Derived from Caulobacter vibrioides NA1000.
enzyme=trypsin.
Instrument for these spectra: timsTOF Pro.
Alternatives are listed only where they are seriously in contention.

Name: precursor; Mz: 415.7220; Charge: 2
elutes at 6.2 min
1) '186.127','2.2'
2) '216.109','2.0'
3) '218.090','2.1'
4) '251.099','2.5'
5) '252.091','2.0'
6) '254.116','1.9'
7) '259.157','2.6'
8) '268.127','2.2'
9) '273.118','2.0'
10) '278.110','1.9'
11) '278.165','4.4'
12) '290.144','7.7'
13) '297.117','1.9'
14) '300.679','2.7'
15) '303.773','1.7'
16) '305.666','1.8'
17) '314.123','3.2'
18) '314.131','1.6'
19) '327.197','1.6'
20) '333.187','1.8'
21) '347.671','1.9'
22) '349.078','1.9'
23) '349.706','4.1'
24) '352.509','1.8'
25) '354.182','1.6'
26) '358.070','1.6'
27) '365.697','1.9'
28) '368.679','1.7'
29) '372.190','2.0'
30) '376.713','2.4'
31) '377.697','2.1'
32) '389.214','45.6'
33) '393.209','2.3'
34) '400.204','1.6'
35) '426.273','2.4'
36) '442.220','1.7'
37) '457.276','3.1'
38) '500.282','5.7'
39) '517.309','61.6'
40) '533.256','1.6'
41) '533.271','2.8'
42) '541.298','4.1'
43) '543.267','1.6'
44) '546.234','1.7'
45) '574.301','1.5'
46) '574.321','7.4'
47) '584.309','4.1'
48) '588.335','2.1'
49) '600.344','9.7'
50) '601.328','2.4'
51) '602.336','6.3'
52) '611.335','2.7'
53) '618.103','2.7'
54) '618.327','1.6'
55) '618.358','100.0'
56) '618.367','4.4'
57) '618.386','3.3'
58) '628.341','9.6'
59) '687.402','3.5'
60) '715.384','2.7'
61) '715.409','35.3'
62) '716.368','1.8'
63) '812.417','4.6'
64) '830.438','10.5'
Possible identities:
  DPTKVDR: 99%
PTMs: none | Mass error: +0.1 ppm | Organism: Caulobacter vibrioides | Neutral mass: 829.429 Da
Ions assigned: 259.16 is y4^2, 273.12 is y2-NH3, 290.14 is y2, 300.68 is y5-H2O^2, 314.13 is b3, 372.19 is y3-NH3, 389.21 is y3, 426.27 is PTKV internal, 500.28 is y4-NH3, 517.31 is y4, 541.30 is b5, 600.34 is y5-H2O, 601.33 is y5-NH3, 618.36 is y5, 715.41 is y6, 830.44 is p